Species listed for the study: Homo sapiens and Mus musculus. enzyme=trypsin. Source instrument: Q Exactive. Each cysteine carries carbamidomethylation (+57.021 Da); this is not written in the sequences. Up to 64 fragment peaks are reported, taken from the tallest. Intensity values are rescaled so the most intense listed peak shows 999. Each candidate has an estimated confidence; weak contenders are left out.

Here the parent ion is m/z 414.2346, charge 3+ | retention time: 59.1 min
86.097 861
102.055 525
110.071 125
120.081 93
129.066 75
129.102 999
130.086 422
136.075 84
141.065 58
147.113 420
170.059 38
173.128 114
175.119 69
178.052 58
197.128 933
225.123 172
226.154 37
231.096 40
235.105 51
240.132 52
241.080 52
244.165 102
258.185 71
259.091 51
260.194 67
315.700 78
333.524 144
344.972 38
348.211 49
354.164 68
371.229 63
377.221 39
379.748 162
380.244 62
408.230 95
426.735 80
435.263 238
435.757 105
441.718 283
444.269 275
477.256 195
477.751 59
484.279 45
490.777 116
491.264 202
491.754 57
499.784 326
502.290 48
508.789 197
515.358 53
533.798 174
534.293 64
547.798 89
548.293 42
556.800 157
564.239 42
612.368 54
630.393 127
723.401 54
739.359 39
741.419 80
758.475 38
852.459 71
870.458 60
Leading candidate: [Gln->pyro-Glu]-QLEEKDRVLK 0.99
Modifications: cyclisation to pyroglutamate on the N-terminus | Formula: C54H93N15O18 | Share of listed intensity explained: 70% | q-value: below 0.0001 | Taxon: Homo sapiens
Fragment assignments:
147.113 y1
260.194 y2
515.358 y4
258.185 y4++
630.393 y5
315.700 y5++
379.748 y6++
444.269 y7++
508.789 y8++
377.221 y9+++
225.123 b2
354.164 b3
441.718 b7++
547.798 b9++
129.102 y1-H2O
130.086 y1-NH3
371.229 y6-NH3++
435.263 y7-H2O++
435.757 y7-NH3++
499.784 y8-H2O++
197.128 a2
408.230 precursor-H2O+++
231.096 EE-CO internal
241.080 EE-H2O internal
259.091 EE internal
86.097 immonium L/I
102.055 immonium E